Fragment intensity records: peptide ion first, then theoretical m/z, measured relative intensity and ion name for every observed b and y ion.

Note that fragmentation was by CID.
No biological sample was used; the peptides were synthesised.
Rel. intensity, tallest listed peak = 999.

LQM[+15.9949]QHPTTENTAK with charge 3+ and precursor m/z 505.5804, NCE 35
147.11 20 y1+
218.15 14 y2+
242.15 123 b2+
281.65 13 y5++
327.66 40 b5++
376.18 52 b6++
382.69 24 y7++
426.71 275 b7++
431.22 338 y8++
433.24 63 y4+
477.23 159 b8++
499.75 702 y9++
541.75 20 b9++
562.28 29 y5+
598.77 100 b10++
637.30 999 y11++
649.30 39 b11++
654.30 199 b5+
663.33 111 y6+
684.81 115 b12++
701.33 200 y12++
764.38 54 y7+
861.43 71 y8+
998.49 16 y9+

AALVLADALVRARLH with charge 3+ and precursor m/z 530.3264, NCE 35
156.08 1 y1+
213.13 25 y3++
256.17 142 b3+
269.16 2 y2+
355.23 148 b4+
376.24 27 y6++
425.26 4 y3+
432.78 21 y7++
468.30 271 y8++
468.32 271 b5+
496.30 8 y4+
525.81 2 y9++
539.36 14 b6+
547.34 6 b11++
561.33 397 y10++
617.87 999 y11++
652.40 1 y5+
654.38 29 b7+
660.91 5 b13++
667.41 491 y12++
717.45 31 b14++
723.95 315 y13++
759.47 21 y14++
838.50 7 b9+
937.57 1 b10+

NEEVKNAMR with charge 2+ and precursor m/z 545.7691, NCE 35
175.12 179 y1+
244.09 543 b2+
246.12 48 y4++
306.16 105 y2+
310.17 52 y5++
359.71 114 y6++
373.14 660 b3+
377.20 203 y3+
393.19 36 b7++
424.23 363 y7++
472.20 293 b4+
488.75 416 y8++
491.24 935 y4+
600.30 73 b5+
619.33 999 y5+
714.34 61 b6+
718.40 873 y6+
785.38 74 b7+
847.45 724 y7+
916.42 153 b8+
976.49 19 y8+